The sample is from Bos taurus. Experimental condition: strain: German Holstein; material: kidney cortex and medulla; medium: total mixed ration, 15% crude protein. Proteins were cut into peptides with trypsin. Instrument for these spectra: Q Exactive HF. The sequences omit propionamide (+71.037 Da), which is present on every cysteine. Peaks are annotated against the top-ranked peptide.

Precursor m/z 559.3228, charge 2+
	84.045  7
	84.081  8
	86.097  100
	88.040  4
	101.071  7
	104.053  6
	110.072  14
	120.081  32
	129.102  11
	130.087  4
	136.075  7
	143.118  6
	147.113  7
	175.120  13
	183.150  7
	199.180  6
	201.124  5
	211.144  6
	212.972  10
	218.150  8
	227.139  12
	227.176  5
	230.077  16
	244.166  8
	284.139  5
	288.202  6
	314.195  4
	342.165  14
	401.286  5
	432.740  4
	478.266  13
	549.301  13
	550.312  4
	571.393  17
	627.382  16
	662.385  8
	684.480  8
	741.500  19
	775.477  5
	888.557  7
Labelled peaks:
y1 +R	175.120
y2 +L	288.202
y3 +L	401.286
y5 +GL	571.393
y6 +L	684.480
y7 +G	741.500
y8 +F	888.557
b2 +DN	230.077
a1	88.040
parent-H2O 2+	550.312
internal LL-CO	199.180
internal LL	227.176
immonium L/I	86.097
immonium F	120.081
Assignment: DNFGLGLLLR
Posterior probability: 99%
Alternatives: -
Modified residues: none
Elemental formula: C51H84N14O14
Monoisotopic mass: 1116.6291 Da
Mass error: +1.7 ppm
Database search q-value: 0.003
From protein: Succinyl-CoA:3-ketoacid-coenzyme A transferase (OXCT1, A0A3Q1LIX4)
Neutral mass: 1116.631 Da